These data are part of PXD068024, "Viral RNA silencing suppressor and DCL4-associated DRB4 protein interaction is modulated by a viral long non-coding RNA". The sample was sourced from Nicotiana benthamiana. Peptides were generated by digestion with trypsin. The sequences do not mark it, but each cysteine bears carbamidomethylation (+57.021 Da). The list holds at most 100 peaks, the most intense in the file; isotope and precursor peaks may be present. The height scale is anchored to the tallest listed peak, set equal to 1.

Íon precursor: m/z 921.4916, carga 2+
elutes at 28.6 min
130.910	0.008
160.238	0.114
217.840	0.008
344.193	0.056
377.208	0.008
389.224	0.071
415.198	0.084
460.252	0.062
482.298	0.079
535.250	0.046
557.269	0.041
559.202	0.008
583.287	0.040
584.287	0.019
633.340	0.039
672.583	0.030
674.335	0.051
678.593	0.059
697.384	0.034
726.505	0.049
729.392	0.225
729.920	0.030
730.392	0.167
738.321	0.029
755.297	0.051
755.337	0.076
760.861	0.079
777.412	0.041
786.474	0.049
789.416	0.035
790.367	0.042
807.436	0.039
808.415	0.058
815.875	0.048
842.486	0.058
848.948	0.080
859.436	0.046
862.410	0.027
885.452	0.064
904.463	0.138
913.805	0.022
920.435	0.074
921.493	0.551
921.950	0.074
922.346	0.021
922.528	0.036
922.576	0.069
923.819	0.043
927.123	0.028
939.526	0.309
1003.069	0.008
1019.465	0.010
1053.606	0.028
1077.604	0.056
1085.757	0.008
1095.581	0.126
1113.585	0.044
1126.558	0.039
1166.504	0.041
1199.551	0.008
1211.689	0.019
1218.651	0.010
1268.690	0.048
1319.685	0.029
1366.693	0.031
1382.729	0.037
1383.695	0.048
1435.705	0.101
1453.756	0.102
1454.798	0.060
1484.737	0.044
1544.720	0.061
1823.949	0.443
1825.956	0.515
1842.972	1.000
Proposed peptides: no reliable match
Observed mass: 1840.969 Da